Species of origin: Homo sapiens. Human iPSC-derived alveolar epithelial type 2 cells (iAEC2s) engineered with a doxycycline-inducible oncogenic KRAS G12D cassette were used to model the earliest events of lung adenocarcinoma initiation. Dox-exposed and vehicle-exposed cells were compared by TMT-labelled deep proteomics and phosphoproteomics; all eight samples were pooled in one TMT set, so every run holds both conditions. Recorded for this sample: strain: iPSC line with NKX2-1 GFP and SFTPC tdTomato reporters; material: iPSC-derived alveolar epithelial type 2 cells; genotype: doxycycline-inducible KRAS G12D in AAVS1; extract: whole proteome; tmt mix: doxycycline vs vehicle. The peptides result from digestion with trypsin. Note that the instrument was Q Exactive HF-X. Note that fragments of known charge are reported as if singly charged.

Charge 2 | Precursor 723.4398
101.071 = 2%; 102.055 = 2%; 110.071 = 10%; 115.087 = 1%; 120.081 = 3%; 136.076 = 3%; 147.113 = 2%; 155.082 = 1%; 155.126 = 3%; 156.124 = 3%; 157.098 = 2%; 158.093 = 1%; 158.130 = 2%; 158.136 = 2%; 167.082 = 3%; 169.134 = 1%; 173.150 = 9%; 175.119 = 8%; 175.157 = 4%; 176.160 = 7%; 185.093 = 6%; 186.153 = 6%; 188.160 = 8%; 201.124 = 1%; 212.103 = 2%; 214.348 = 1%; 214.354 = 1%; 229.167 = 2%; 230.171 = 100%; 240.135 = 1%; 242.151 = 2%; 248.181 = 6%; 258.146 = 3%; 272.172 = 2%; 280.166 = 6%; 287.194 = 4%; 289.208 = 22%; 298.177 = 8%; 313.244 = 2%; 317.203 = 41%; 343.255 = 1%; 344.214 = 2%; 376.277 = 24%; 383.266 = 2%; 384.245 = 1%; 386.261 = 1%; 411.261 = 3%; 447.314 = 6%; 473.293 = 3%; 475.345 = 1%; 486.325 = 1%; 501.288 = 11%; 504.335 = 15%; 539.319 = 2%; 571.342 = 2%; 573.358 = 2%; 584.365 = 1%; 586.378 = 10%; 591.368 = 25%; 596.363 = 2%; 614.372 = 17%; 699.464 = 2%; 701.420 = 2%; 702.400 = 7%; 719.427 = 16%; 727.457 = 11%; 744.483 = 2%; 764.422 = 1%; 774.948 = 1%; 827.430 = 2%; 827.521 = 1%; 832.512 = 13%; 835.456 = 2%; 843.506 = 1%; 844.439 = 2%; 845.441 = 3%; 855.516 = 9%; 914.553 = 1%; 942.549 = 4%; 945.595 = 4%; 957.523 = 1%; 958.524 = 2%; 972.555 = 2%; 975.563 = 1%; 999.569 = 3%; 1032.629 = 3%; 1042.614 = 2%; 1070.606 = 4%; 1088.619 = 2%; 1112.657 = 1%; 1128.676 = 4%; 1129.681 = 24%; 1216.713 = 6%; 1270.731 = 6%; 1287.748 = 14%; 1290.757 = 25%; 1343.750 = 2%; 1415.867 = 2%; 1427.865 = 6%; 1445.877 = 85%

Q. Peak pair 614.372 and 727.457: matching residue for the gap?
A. Here the gap is 113.085, a match for leucine or isoleucine (L/I) with its residue mass of 113.084.

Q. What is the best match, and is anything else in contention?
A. (tmt)-SPSLLQSGAK(tmt)
Chance of being right: 99%
Competing matches: none in contention

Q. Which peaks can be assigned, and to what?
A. imm(Q) at 101.071, tag ion at 230.171, internal PSL-18 at 280.166, a1 at 289.208, internal PSL at 298.177, b1 at 317.203, y1 at 376.277, a2 at 386.261, internal PSLL at 411.261, y2 at 447.314, y3-18 at 486.325, b3 at 501.288, y3 at 504.335, internal PSLLQ at 539.319, y4-18 at 573.358, a4 at 586.378, y4 at 591.368, b4-18 at 596.363, b4 at 614.372, a5 at 699.464, y5-18 at 701.420, y5-17 at 702.400, y5 at 719.427, b5 at 727.457, a6 at 827.521, y6 at 832.512, b6 at 855.516, a7 at 914.553, b7 at 942.549, y7 at 945.595, b8 at 999.569, y8 at 1032.629, a9 at 1042.614, b9 at 1070.606, y9-17 at 1112.657, y9 at 1129.681, parent at 1445.877